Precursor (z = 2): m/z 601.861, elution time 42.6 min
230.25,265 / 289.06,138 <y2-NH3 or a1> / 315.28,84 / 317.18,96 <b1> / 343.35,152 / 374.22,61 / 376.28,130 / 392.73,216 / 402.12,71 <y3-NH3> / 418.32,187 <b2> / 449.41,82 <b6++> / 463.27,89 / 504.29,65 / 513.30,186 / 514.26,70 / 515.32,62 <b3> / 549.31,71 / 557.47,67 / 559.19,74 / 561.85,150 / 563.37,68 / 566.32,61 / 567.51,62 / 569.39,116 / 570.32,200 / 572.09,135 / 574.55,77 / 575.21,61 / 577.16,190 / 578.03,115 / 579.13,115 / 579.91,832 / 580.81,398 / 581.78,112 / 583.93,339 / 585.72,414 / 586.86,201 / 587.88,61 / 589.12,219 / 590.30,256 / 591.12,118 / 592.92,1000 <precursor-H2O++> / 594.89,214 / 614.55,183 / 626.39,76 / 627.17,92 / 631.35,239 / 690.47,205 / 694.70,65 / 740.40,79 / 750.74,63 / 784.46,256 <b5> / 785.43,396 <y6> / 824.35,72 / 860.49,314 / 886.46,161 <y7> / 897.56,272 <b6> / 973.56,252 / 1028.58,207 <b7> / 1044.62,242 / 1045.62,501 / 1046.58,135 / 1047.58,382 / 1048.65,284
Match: [TMT6plex]-STPVK[Acetyl]LMR
Est. probability: 0.99
Alternatives: n/a
Molecular formula: C50[13C]4H96N13[15N]O14S
Calculated mass: 1201.7056 Da
Backbone bonds with an ion: 6 of 7
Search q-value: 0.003
Protein match: Myb-related protein A (MYBL1, P10243)
Location: 390-397
Organism: Homo sapiens

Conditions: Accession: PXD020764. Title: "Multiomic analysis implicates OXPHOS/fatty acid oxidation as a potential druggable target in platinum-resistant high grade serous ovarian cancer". The biological source of the sample is Homo sapiens. Recorded for this sample: material: cells; health: high grade serous ovarian cancer; extract: acetyl-lysine peptide enrichment (acetylome); multiplexed conditions: cell line pairs (platinum-sensitive and resistant), carboplatin 8 h, 24 h or vehicle, plus bridge channel. Protease for the digest: trypsin. Spectra were acquired by CID fragmentation; the instrument was Orbitrap Fusion. Expect fragment mass errors of up to 0.5 m/z.